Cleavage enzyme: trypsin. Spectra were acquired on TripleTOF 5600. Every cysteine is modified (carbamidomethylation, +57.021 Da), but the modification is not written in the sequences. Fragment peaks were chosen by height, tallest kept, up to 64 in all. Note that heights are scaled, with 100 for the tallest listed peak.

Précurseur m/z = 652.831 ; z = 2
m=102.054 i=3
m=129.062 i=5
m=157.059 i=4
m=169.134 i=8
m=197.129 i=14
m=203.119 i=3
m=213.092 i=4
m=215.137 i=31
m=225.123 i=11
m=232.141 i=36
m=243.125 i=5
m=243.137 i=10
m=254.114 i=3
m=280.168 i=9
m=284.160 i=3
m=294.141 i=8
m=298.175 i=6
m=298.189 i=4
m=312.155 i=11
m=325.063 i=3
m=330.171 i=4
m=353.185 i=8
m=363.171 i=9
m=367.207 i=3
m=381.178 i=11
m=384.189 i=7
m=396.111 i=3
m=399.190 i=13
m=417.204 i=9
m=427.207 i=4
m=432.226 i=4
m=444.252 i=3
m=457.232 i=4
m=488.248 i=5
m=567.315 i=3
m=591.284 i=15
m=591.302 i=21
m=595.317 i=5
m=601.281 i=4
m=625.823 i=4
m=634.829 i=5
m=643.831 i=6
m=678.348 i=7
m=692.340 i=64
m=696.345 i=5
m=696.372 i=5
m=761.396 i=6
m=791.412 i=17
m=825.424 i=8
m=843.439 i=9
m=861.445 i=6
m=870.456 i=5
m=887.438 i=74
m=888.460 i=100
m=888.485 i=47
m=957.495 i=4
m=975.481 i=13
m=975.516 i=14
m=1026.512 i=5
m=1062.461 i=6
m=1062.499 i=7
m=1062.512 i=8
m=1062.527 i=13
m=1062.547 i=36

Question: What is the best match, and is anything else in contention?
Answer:
1) ELSSPVTFPDGR, almost certain

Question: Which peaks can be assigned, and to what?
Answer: y8 (888.460), y6 (692.340), y2 (232.141), a2 (215.137), y7 (791.412), y5 (591.284), internal PV (197.129), y10 (1062.527), y9 (975.481), b4-H2O (399.190), b3-H2O (312.155), b2-H2O (225.123), b2 (243.137), b8-H2O (843.439), b4 (417.204), internal PV-CO (169.134), precursor-H2O^2+ (643.831), b8 (861.445), b6-H2O (595.317), y8-H2O (870.456), y9^2+ (488.248), b7-H2O (696.345), y9-H2O (957.495), b3 (330.171), internal SPV (284.160), a1 (102.054)

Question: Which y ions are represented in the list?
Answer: y2, y5, y6, y7, y8, y9 and y10.